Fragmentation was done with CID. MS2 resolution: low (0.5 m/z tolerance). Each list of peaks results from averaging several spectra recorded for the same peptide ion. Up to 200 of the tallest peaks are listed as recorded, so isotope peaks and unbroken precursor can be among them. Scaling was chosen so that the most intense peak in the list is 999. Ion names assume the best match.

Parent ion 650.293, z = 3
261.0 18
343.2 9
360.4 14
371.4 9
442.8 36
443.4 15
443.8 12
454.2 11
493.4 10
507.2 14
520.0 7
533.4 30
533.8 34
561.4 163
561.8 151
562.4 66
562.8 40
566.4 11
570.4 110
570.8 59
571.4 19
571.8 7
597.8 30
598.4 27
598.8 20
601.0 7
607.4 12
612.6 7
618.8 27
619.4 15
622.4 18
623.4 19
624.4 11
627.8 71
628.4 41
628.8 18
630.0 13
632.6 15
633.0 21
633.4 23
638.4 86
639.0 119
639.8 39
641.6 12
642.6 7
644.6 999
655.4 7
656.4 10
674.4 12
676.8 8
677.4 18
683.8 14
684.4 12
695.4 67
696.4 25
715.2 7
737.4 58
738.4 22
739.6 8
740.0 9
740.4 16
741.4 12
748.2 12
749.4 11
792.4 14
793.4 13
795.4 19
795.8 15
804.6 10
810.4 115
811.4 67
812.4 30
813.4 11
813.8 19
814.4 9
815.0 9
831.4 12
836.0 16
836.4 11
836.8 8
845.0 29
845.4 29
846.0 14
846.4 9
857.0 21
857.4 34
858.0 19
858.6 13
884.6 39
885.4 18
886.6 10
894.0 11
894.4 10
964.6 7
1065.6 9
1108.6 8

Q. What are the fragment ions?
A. 442.8 y7++, 533.4 b10++, 561.4 y10-H2O++, 570.4 y10++, 597.8 b11-H2O++, 627.8 y11++, 644.6 parent-H2O+++, 695.4 b6, 696.4 b6 isotope, 737.4 y6, 738.4 y6 isotope, 810.4 b7, 811.4 b7 isotope, 845.0 b15++, 857.0 y15-H2O++, 884.6 y7, 885.4 y7 isotope

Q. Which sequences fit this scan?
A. M(ox)ASFLEDPGTFDDFVNK (0.99)

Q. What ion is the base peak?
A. The peak at m/z 644.6 is assigned to parent-H2O+++, which represents the whole peptide after loss of water.

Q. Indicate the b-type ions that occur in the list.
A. b6, b7, b10 and b15.